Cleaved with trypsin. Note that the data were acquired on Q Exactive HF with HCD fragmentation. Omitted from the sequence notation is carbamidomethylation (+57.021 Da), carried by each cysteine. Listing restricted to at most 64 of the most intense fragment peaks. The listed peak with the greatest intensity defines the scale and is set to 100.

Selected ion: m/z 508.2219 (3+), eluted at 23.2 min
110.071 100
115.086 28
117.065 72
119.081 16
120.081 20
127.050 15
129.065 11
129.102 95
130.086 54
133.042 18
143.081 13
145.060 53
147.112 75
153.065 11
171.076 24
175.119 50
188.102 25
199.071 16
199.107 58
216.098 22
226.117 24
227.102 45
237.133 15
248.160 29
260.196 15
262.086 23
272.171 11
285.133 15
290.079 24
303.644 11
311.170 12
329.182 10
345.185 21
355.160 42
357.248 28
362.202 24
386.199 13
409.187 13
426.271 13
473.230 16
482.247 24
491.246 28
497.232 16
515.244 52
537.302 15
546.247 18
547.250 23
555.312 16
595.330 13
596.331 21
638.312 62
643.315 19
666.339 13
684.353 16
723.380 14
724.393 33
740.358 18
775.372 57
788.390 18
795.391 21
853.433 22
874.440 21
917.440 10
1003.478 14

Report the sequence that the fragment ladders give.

In neutral form, the 3+ precursor at m/z 508.2219 has a mass of 1521.644 Da.

Here is the y series, read from the C-terminus and starting from water plus a proton (19.018):
y1 147.112: +128.094 = K
y2 248.160: +101.048 = T
y3 362.202: +114.042 = N
y4 491.246: +129.044 = E
y5 638.312: +147.066 = F
y6 775.372: +137.060 = H
y7 874.440: +99.068 = V
y8 1003.478: +129.038 = E
Taking the last y ion from MH+ leaves 519.17 = a gap (residues unknown)

Partial sequence: {519.17}EVHFENTK.

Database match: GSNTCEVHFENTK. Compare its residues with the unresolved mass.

GSNTC[Carbamidomethyl] accounts for the 519.17 gap (calc. 519.175).
Peptide mass: 1521.652 Da (calculated).

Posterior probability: 0.99
Fragment annotation: 110.071 [Imm-H] | 117.065 [a2] | 120.081 [Imm-F] | 127.050 [b2-H2O] | 129.102 [y1-H2O] | 130.086 [y1-NH3] | 133.042 [Imm-C(cam)] | 145.060 [b2] | 147.112 [y1] | 248.160 [y2] | 362.202 [y3] | 473.230 [y4-H2O] | 491.246 [y4] | 638.312 [y5] | 775.372 [y6] | 874.440 [y7] | 1003.478 [y8]